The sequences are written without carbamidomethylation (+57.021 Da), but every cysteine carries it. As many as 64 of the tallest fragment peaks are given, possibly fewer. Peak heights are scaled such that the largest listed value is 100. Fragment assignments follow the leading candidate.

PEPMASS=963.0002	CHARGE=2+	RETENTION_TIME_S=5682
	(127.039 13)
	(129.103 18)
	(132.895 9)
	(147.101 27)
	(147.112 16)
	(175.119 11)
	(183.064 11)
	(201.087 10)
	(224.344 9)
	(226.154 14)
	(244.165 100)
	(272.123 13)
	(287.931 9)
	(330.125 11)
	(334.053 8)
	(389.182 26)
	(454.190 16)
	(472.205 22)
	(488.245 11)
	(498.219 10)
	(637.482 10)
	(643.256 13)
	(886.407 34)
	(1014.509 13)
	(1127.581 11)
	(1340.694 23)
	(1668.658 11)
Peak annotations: y(1)-18 129.103; y(1) 147.112; b(2) 201.087; y(2)-18 226.154; y(2) 244.165; internal-AEA 272.123; b(3) 330.125; b(5)-18 454.190; b(5) 472.205; y(4) 488.245; internal-PSVDED 643.256; y(8) 886.407; y(9) 1014.509; y(10) 1127.581; y(13) 1340.694
Assignment: EAEAALAAALKPSVDEDPK
Confidence in the match: 99%
Chemical formula: C83H137N21O31 | Bond coverage: 10 of 18 | Protein: Uncharacterized protein (CHLRE_04g224250v5, A0A2K3DUG8) | Residues: 629-647 | Species: Chlamydomonas reinhardtii | Measured neutral mass: 1923.986 Da

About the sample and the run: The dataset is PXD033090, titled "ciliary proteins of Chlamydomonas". The sample was prepared from Chlamydomonas reinhardtii. Conditions of this sample: strain: 21gr (CC-1690, mt+); genotype: wild type; material: cilia. The protease here was trypsin. Instrument used: Q Exactive HF. Fragmentation used: HCD.